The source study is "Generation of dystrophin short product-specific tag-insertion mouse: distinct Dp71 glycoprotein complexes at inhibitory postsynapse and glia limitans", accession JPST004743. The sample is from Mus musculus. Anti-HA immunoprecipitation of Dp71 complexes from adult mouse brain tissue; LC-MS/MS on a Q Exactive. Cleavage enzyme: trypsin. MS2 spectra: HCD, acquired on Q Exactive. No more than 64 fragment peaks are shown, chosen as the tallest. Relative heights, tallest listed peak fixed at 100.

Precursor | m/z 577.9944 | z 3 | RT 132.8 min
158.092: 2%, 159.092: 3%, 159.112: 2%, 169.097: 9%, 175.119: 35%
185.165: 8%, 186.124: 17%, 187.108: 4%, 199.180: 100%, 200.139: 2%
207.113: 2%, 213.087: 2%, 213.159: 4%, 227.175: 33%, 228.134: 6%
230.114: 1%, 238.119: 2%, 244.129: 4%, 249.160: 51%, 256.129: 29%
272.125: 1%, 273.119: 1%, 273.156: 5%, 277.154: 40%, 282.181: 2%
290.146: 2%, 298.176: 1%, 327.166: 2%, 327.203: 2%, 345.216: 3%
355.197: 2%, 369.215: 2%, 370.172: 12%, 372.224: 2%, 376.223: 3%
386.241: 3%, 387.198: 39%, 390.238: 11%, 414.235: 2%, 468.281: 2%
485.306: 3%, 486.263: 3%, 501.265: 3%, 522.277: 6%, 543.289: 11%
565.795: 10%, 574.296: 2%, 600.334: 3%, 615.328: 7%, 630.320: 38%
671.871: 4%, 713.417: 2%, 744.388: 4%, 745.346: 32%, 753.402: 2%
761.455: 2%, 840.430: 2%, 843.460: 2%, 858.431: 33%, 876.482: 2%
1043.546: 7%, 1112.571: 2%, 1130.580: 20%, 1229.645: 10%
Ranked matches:
1. LIYLVSK(cam)LDSGVPDR 90%
PTMs: carbamidomethylation on K7
Precursor error: +2.7 ppm
Cleavages seen: 13 of 14
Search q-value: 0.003
Identified fragments:
m/z 199.18: a2
m/z 249.16: int. IY-CO
m/z 277.15: int. IY
m/z 387.20: y3
m/z 630.32: y6
m/z 175.12: y1
m/z 227.18: b2
m/z 858.43: y8
m/z 745.35: y7
m/z 1130.58: y10
m/z 370.17: y3-NH3
m/z 390.24: b3
m/z 543.29: y5
m/z 565.80: y10^2
m/z 1229.65: y11
m/z 169.10: int. VS-H2O
m/z 185.17: int. LV-CO
m/z 615.33: y11^2
m/z 1043.55: y9
m/z 522.28: y9^2
m/z 273.16: int. SK(cam)
m/z 671.87: y12^2
m/z 213.16: int. LV
m/z 244.13: int. SGV
m/z 187.11: int. VS
m/z 376.22: int. YLV
m/z 501.27: int. SK(cam)LD
m/z 485.31: int. LVSK(cam)
m/z 386.24: int. SK(cam)L
m/z 486.26: y4
m/z 372.22: b3-H2O
m/z 753.40: y13^2
m/z 159.11: int. VS-CO
m/z 414.24: int. K(cam)LD
m/z 290.15: y2
m/z 158.09: y1-NH3
m/z 1112.57: y10-H2O
m/z 213.09: int. PD
m/z 273.12: y2-NH3